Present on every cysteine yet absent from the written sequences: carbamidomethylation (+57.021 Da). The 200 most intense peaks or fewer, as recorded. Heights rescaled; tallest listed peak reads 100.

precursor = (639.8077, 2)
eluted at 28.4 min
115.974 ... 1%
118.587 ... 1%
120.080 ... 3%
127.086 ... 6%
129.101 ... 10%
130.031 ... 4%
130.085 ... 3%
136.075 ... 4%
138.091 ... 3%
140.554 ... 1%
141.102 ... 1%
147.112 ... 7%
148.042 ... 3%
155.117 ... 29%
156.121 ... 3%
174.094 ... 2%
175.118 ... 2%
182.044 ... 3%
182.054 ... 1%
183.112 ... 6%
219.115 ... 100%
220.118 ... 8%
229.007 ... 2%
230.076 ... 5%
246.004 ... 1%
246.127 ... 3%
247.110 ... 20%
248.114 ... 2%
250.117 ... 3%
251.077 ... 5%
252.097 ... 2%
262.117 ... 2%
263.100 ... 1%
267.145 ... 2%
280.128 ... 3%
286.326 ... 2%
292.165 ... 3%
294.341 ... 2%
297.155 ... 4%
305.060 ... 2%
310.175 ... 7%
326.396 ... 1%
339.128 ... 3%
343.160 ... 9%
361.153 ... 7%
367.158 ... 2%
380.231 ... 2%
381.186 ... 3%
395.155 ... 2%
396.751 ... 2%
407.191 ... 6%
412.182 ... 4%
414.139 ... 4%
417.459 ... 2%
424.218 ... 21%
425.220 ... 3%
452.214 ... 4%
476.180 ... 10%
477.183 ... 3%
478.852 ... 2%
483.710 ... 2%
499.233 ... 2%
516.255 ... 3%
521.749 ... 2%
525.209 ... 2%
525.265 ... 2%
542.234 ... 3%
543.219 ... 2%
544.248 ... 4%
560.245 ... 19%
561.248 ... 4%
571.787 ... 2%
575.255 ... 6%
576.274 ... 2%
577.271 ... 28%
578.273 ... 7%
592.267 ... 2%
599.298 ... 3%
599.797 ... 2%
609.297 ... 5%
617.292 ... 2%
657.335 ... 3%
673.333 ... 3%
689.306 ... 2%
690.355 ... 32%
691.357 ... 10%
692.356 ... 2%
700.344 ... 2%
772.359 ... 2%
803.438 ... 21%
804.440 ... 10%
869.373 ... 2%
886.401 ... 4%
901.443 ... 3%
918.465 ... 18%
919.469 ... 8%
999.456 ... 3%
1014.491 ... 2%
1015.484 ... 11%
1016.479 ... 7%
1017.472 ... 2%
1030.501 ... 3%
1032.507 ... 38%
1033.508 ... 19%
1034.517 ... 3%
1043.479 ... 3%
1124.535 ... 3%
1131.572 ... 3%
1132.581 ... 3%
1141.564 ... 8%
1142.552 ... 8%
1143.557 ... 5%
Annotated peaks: 219.12: a2, 1032.51: y8, 690.36: y5, 577.27: y4, 803.44: y6, 424.22: y3, 247.11: b2, 560.25: y4-NH3, 1033.51: y8 iso1, 918.47: y7, 1015.48: y8-NH3, 691.36: y5 iso1, 804.44: y6 iso1, 129.10: y1-H2O, 476.18: b4, 343.16: int. NDL, 220.12: a2 iso1, 919.47: y7 iso1, 310.18: y2, 578.27: y4 iso1, 361.15: b3, 1016.48: y8-NH3 iso1, 147.11: y1, 183.11: b2-CH4SO, 407.19: y3-NH3, 230.08: int. ND, 561.25: y4-NH3 iso1, 544.25: int. IH[+15.9949]NY, 297.16: b3-CH4SO, 136.08: imm. Y, 412.18: b4-CH4SO, 425.22: y3 iso1, 130.09: y1-NH3, 381.19: int. IH[+15.9949]N, 292.17: y2-H2O, 477.18: b4 iso1, 901.44: y7-NH3, 1034.52: y8 iso2, 1131.57: y9, 1132.58: y9 iso1, 673.33: y5-NH3, 525.27: b5-CH4SO, 1014.49: y8-H2O, 248.11: b2 iso1, 692.36: y5 iso2, 267.15: int. IH[+15.9949]
Leading candidate: M[+15.9949]VNDLIH[+15.9949]NYK
Assignment confidence: highly likely
PTMs: oxidation on M1 and oxidation on H7; Molecular formula: C55H87N15O18S; Calculated monoisotopic mass: 1277.6074 Da; Matched intensity: 71%; Cleavages seen: 9 of 9; Source protein: DNA-directed RNA polymerase subunit beta (rpoB, A5FIJ3); Precursor neutral mass: 1277.601 Da; Residues the ladder does not order: none

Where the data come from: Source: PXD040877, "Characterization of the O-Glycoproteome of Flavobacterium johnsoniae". Sample source (organism): Flavobacterium johnsoniae UW101. Recorded for this sample: strain: UW101; material: soluble fraction; extract: SDS-PAGE gel bands, trypsin digest. The digest was prepared with trypsin. Acquired on Orbitrap Fusion Lumos.